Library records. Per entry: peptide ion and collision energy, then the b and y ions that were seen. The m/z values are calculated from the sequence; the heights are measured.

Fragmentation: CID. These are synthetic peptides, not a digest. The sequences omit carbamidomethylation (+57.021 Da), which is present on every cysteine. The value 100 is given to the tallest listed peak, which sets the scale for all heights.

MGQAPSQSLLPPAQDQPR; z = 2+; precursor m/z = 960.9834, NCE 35
317.128	1 b3
388.165	1 b4
400.230	2 y3
485.218	1 b5
511.275	1 y9++
515.257	1 y4
572.250	1 b6
643.316	2 y5
700.308	2 b7
714.353	1 y6
767.405	4 y14++
787.340	1 b8
802.923	2 y15++
811.406	3 y7
895.463	1 y17++
900.424	4 b9
908.458	100 y8
1013.508	46 b10
1021.543	8 y9
1110.561	1 b11
1134.627	2 y10
1221.659	3 y11
1278.651	2 b13
1349.717	1 y12
1406.710	1 b14
1436.749	1 y13
1521.737	1 b15
1533.802	4 y14
1604.839	1 y15
1649.795	1 b16
1746.848	1 b17

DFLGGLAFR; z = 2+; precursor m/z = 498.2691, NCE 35
175.119	4 y1
263.103	47 b2
282.169	1 y5++
322.187	16 y2
367.221	13 y7++
376.187	40 b3
393.224	28 y3
433.208	17 b4
440.756	2 y8++
490.230	8 b5
506.309	8 y4
563.330	24 y5
603.314	18 b6
620.352	100 y6
674.351	13 b7
733.436	56 y7
821.419	2 b8

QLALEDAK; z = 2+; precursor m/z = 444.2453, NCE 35
147.113	2 y1
218.150	27 y2
242.150	8 b2
288.155	1 y5++
313.187	3 b3
323.674	14 y6++
333.177	36 y3
380.216	2 y7++
426.271	2 b4
462.219	100 y4
555.314	1 b5
575.304	28 y5
646.341	35 y6
670.341	12 b6
741.378	1 b7
759.425	1 y7

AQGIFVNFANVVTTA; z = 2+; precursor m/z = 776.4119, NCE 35
257.124	7 b3
292.150	30 y3
370.208	12 b4
391.219	26 y4
490.287	4 y5
517.277	10 b5
604.330	33 y6
616.345	48 b6
675.367	68 y7
730.388	41 b7
822.436	17 y8
877.457	29 b8
936.479	55 y9
948.494	31 b9
1035.547	18 y10
1062.537	27 b10
1161.605	98 b11
1182.615	26 y11
1260.674	100 b12
1295.699	18 y12
1361.721	35 b13
1462.769	1 b14

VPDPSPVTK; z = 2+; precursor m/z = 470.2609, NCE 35
147.113	1 y1
197.128	4 b2
248.160	1 y2
266.160	1 y5++
312.155	8 b3
314.687	2 y6++
347.229	1 y3
372.200	5 y7++
409.208	1 b4
420.727	100 y8++
444.282	1 y4
496.240	1 b5
531.314	2 y5
593.293	1 b6
628.366	37 y6
692.361	1 b7
743.393	17 y7
793.409	1 b8
840.446	5 y8

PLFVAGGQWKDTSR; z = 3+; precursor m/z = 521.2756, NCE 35
175.119	1 y1
211.144	11 b2
262.151	1 y2
358.213	9 b3
363.199	4 y3
396.704	1 y6++
457.281	5 b4
478.226	3 y4
489.244	2 y8++
528.318	2 b5
542.801	1 b10++
553.273	26 y10++
585.340	1 b6
600.314	2 b11++
602.807	27 y11++
606.321	2 y5
642.361	1 b7
650.838	1 b12++
676.341	100 y12++
694.354	1 b13++
732.883	19 y13++
770.420	1 b8
792.400	2 y6
956.499	1 b9
1034.501	1 y9
1105.538	1 y10
1199.621	1 b11
1204.607	1 y11

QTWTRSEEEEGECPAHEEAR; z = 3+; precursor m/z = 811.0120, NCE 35
230.114	1 b2
246.156	32 y2
321.154	15 y5++
337.174	1 b5++
356.672	3 y6++
375.199	17 y3
405.199	43 y7++
416.193	4 b3
445.212	3 b7++
485.214	52 y8++
504.241	33 y4
509.733	8 b8++
517.241	3 b4
549.735	4 y9++
574.254	5 b9++
578.246	40 y10++
638.776	13 b10++
641.300	47 y5
642.767	26 y11++
667.286	5 b11++
673.342	12 b5
707.289	14 y12++
712.337	19 y6
731.808	21 b12++
760.374	7 b6
771.810	18 y13++
809.390	3 y7
811.823	1 b13++
836.331	3 y14++
860.349	2 b14++
879.847	8 y15++
889.416	11 b7
957.898	4 y16++
964.397	19 b16++
969.421	54 y8
1018.459	17 b8
1028.919	8 b17++
1093.440	100 b18++
1098.463	11 y9
1147.501	22 b9
1151.985	5 y19++
1155.485	25 y10
1276.544	25 b10
1284.527	6 y11
1333.566	5 b11
1413.570	1 y12
1462.608	20 b12
1622.639	5 b13
1790.729	2 b15

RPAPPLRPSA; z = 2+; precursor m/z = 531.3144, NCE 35
177.087	2 y2
254.161	9 b2
260.156	2 b5++
274.140	24 y3
316.698	1 b6++
320.692	2 y6++
325.198	12 b3
369.219	35 y7++
394.748	100 b7++
404.737	1 y8++
422.251	7 b4
430.241	4 y4
443.275	2 b8++
453.264	7 y9++
486.791	30 b9++
519.304	3 b5
543.325	1 y5
632.388	20 b6
640.378	5 y6
737.430	28 y7
788.489	5 b7
808.468	11 y8
905.520	89 y9

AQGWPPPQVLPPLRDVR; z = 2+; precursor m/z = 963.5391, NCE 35
274.187	15 y2
389.214	2 y3
443.204	3 b4
483.298	1 y8++
540.257	2 b5
545.315	1 y4
637.309	2 b6
645.388	4 y11++
658.399	1 y5
693.914	4 y12++
734.362	31 b7
742.441	57 y13++
755.452	2 y6
769.436	1 b14++
835.480	30 y14++
852.505	17 y7
862.421	2 b8
863.991	16 y15++
876.483	2 b16++
965.589	1 y8
1064.657	1 y9
1074.573	8 b10
1171.626	1 b11
1192.716	1 y10
1268.679	1 b12
1289.769	3 y11
1386.822	7 y12
1483.874	8 y13
1537.864	4 b14
1652.891	100 b15
1669.954	1 y14
1751.959	6 b16

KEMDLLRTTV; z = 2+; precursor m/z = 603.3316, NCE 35
219.134	4 y2
258.145	7 b2
295.187	1 y5++
309.152	1 b5++
320.182	1 y3
351.729	1 y6++
365.694	1 b6++
389.185	11 b3
409.243	1 y7++
443.744	8 b7++
476.283	37 y4
494.268	11 b8++
504.212	53 b4
539.284	9 y9++
544.792	73 b9++
589.367	44 y5
617.296	8 b5
702.451	77 y6
730.380	13 b6
817.478	38 y7
886.482	12 b7
948.518	100 y8
987.529	3 b8
1077.561	100 y9
1088.577	3 b9